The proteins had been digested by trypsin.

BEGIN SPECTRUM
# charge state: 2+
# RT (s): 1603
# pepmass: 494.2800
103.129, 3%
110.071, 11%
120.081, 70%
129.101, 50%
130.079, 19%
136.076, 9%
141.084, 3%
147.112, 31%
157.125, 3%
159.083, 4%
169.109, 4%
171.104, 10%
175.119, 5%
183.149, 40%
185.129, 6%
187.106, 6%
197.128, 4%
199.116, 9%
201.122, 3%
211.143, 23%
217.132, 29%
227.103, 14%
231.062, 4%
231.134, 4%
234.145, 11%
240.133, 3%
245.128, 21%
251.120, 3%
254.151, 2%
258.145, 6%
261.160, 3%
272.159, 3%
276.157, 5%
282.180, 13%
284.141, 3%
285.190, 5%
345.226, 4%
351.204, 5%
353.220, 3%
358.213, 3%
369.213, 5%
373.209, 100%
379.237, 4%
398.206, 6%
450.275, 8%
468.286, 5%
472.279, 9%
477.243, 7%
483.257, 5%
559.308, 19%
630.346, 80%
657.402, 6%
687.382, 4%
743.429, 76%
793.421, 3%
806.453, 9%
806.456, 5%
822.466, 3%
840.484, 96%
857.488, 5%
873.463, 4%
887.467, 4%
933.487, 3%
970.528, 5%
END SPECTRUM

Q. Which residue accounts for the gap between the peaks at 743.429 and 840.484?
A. With a residue mass of 97.053, proline (P) matches the gap of 97.055.

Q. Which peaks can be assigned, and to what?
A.
147.112	y_1
276.157	y_2
373.209	y_3
472.279	y_4
559.308	y_5
630.346	y_6
743.429	y_7
840.484	y_8
245.128	b_2
358.213	b_3
129.101	y_1-H2O
258.145	y_2-H2O
822.466	y_8-H2O
217.132	a_2
183.149	internal-PL-CO
185.129	internal-LA
197.128	internal-VP
211.143	internal-PL
227.103	internal-PE
254.151	internal-LAS-H2O
272.159	internal-LAS
282.180	internal-PLA
369.213	internal-PLAS
120.081	imm. F

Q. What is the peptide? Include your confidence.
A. {"FPLASVPEK": "99%"}

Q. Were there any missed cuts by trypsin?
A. The peptide contains none.

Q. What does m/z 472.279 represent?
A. m/z 472.279, ion y_4, the last 4 residues (VPEK), charge 1+.